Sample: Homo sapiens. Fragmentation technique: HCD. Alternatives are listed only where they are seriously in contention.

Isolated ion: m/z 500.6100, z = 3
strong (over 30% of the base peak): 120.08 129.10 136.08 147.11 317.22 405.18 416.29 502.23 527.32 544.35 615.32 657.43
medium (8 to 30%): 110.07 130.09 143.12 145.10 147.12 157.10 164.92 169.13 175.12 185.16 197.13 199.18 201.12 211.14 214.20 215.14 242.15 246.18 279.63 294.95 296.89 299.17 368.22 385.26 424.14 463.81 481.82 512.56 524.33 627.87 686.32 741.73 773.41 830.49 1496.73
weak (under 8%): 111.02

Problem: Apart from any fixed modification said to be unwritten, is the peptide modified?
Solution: Yes, the peptide is modified: oxidation on M2.

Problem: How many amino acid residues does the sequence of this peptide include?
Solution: Number of residues: 13.

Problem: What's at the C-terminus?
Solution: Lysine (K)

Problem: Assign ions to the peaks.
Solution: y1 +K 147.11, y2 +V 246.18, y3 +A 317.22, y4 +V 416.29, y5 +Q 544.35, y6 +L 657.43, b3 +KM[Oxidation]E 405.18, b4 +P 502.23, b5 +L 615.32, y1-H2O 129.10, y1-NH3 130.09, y5-NH3 527.32, internal-PL 211.14, internal-LQ 242.15, internal-QVA 299.17

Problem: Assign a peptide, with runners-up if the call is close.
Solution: KM[Oxidation]EPLNNLQVAVK
Confidence: 90%

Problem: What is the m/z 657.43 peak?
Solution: Peak m/z 657.43 -> y6: the last 6 residues (LQVAVK), charge 1+.

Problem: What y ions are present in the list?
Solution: y1, y2, y3, y4, y5 and y6.

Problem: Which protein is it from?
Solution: AP-1 complex subunit beta-1 (AP1B1, Q10567), residues 805 to 817 (not unique: other genes encoding it, 1).